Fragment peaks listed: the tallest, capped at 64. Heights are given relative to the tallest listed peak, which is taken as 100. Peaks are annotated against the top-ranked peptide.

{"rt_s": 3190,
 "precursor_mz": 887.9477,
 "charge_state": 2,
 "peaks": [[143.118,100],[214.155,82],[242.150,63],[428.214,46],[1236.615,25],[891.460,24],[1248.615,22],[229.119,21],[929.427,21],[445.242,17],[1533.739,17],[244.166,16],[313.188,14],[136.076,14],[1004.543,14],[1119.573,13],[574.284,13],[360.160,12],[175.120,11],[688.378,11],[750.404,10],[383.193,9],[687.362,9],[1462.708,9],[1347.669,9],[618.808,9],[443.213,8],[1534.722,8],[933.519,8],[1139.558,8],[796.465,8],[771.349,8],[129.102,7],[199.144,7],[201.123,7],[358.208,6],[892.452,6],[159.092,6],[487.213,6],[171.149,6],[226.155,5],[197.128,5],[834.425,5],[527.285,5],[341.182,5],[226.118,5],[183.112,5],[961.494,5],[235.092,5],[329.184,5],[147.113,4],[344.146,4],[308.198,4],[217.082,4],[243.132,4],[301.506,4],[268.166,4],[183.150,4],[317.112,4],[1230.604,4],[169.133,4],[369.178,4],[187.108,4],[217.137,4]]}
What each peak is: 147.113: y_1 +K, 244.166: y_2 +P, 358.208: y_3 +N, 445.242: y_4 +S, 574.284: y_5 +E, 687.362: y_6 +I, 891.460: y_8 +GF, 1004.543: y_9 +L, 1119.573: y_10 +D, 1248.615: y_11 +E, 1347.669: y_12 +V, 1462.708: y_13 +D, 1533.739: y_14 +A, 242.150: b_2 +(cam)-LA, 313.188: b_3 +A, 428.214: b_4 +D, 527.285: b_5 +V, 771.349: b_7 +ED, 129.102: y_1-H2O, 226.155: y_2-H2O, 341.182: y_3-NH3, 1230.604: y_11-H2O, 143.118: a_1, 214.155: a_2, 201.123: internal VE-CO, 217.082: internal ES, 229.119: internal VE, 243.132: internal IE, 344.146: internal DVE
Suggested sequence: (cam)-LAADVEDLGFIESNPK
Confidence in the match: leaning
Runners-up: none
Measured neutral mass: 1773.881 Da

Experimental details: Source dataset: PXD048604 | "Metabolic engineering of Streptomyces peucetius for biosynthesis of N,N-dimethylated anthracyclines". This one is from Streptomyces peucetius subsp. caesius. Proteins were cut into peptides with trypsin. Fragmentation was carried out by HCD, with Q Exactive HF as the instrument.